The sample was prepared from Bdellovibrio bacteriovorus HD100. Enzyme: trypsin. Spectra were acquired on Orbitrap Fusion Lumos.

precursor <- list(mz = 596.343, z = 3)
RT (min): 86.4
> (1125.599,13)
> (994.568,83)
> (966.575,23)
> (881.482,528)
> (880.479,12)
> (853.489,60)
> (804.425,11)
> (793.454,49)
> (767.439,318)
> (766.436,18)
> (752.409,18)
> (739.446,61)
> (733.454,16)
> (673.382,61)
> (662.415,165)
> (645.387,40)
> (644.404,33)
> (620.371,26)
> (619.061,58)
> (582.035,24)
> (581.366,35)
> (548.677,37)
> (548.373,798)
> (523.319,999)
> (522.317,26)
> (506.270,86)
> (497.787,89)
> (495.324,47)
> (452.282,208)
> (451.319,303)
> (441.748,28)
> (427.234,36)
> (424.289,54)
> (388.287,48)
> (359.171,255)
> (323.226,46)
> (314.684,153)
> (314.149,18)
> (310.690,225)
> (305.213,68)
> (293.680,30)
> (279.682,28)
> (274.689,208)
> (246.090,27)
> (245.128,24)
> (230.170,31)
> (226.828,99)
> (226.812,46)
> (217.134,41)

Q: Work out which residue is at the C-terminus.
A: Lysine, written K.

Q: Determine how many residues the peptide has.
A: Its length is 10 residues.

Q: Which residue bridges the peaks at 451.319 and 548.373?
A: Difference 97.054, in line with proline (P) (residue mass 97.053).

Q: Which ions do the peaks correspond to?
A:
y1 451.319
y2 548.373
y2 2+ 274.689
y3 662.415
y4 793.454
b1 452.282
b2 523.319
b3 620.371
b4 767.439
b5 881.482
b6 994.568
b7 1125.599
y3-H2O 644.404
y3-NH3 645.387
a1 424.289
a2 495.324
a4 739.446
a5 853.489
a6 966.575
int. PF-CO 217.134
int. PF 245.128
int. MN 246.090
int. PFN 359.171
tag ion 305.213

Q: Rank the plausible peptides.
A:
1. (+304.21)-FAPFNLMNPK(+304.21), probability 99%

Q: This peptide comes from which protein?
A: protein-glutamate O-methyltransferase (cheR, Q6MHS2), residues 213 to 222.

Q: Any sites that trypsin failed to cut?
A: Missed sites: 0.